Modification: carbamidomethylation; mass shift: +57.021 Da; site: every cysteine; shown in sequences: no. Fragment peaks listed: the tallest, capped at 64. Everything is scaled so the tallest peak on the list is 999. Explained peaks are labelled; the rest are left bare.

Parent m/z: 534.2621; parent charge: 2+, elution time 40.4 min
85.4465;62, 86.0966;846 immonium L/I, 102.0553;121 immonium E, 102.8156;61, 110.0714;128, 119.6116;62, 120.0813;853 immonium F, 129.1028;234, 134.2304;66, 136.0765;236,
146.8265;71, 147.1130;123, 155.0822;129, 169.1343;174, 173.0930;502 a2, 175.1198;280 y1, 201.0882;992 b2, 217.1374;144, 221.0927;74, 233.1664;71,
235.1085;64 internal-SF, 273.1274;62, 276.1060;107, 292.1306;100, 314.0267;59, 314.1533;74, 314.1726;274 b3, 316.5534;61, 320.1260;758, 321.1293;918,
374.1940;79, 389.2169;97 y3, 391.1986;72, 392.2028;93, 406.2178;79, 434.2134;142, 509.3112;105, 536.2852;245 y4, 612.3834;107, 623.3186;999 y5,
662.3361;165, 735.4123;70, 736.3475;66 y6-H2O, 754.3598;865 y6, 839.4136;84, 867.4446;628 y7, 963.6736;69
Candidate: AELMSFVDR (secure, 99%)
Elemental formula: C46H74N12O15S | Precursor error: -2.0 ppm

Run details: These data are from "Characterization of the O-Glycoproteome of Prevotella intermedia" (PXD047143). This sample is of Prevotella intermedia ATCC 25611 = DSM 20706 origin. Recorded for this sample: strain: ATCC 25611. Proteins were proteolysed with trypsin. The instrument in this experiment was Orbitrap Fusion Lumos.